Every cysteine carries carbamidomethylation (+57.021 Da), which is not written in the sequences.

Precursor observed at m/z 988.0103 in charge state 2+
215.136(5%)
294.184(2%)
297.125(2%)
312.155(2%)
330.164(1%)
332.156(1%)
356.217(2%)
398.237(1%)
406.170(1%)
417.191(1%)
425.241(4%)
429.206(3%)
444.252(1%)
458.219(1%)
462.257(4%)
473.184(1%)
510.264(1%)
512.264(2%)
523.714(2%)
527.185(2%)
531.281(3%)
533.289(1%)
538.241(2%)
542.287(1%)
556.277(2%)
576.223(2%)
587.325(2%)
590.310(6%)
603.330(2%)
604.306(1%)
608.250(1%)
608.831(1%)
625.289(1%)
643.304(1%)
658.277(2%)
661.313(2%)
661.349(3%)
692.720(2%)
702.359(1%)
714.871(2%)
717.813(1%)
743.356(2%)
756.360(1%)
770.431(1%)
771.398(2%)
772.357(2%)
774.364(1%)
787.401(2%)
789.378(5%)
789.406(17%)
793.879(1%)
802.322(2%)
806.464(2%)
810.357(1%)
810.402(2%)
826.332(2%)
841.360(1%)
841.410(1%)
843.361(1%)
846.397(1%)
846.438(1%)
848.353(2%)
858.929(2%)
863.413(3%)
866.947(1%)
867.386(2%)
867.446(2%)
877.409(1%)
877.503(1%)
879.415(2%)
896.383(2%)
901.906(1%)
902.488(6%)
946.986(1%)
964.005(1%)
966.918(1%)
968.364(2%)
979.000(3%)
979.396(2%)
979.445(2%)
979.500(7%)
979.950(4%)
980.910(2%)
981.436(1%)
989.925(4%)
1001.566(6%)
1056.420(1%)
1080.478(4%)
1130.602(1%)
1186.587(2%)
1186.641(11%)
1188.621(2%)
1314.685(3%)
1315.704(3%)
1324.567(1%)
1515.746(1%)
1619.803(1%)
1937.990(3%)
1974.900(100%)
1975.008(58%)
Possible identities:
1. LELSSMQGQVIQAQDSLK (high, 99%)
Molecular formula: C83H143N23O30S
Calculated monoisotopic mass: 1974.0092 Da
Matched intensity: 42%
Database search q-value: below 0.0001
Source protein: Early endosome antigen 1 (EEA1, A0AAA9T7M1)
Protein positions: 986-1003
Protein's organism: Bos taurus
Observed mass: 1974.006 Da
Order not shown by the fragments: L1-E2, S4-M6, D15-K18
Interpreted peaks: {"y4": 462.26, "y5": 590.31, "y6": 661.35, "y7": 789.41, "y8": 902.49, "y9": 1001.57, "y11": 1186.64, "y15": 1619.80, "y15^2": 810.40, "y16^2": 866.95, "b3": 356.22, "b6": 661.31, "b7": 789.38, "b8": 846.40, "b12": 1314.69, "y7-H2O": 771.40, "y14-NH3": 1515.75, "b4-H2O": 425.24, "b5-H2O": 512.26, "b6-H2O": 643.30, "b7-NH3": 772.36, "a2": 215.14, "p-H2O^2": 979.00, "p-NH3^2": 979.50, "p": 1975.01, "internal ELS-H2O": 312.16, "internal ELS": 330.16, "internal GQVI": 398.24, "y16^2 M+1": 867.45}

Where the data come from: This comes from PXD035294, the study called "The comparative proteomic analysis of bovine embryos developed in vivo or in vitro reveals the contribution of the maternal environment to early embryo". The sample derives from Bos taurus. The sample: material: pool of 4 embryos; time: 4-6 cell stage. Proteolytic enzyme: trypsin. Spectra were acquired on timsTOF.